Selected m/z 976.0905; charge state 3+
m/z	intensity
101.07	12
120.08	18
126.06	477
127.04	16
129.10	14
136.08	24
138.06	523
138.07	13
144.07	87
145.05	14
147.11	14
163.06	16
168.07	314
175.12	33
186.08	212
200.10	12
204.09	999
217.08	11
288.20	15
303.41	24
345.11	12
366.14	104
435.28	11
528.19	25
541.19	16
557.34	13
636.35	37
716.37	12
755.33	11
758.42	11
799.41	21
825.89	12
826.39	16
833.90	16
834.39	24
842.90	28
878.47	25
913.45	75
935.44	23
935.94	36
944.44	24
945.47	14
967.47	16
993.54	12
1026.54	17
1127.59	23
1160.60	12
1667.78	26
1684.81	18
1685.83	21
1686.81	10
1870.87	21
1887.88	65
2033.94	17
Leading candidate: QADNETINYSNFLR with an N-glycan of composition HexNAc3Hex3Fuc1 (+1241.454 Da) (unlocalised) [0.90]
Measured neutral mass: 2925.250 Da
Labelled peaks:
  204.09 ox HexNAc
  138.06 ox HexNAc fragment
  168.07 ox HexNAc-2H2O
  186.08 ox HexNAc-H2O
  366.14 ox HexHexNAc
  144.07 ox HexNAc fragment
  913.45 y(7)
  1887.88 Y1
  636.35 y(5)
  175.12 y(1)
  842.90 Y0++
  528.19 ox Hex2HexNAc
  136.08 immonium Y
  944.44 Y1++
  1127.59 y(9)
  799.41 y(6)
  1684.81 Y0
  120.08 immonium F
  2033.94 Y1+Fuc
  1026.54 y(8)
  541.19 b(5)-NH3
  288.20 y(2)
  200.10 b(2)
  101.07 a(1)
  755.33 b(7)-NH3
  435.28 y(3)

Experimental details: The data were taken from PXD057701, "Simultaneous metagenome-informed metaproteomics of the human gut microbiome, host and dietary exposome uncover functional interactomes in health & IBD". Species in the dataset: Homo sapiens and Mus musculus. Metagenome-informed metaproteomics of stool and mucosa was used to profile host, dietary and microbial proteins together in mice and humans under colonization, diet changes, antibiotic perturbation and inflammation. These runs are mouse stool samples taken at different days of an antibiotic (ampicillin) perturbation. The peptides result from digestion with trypsin. The experiment used HCD for fragmentation.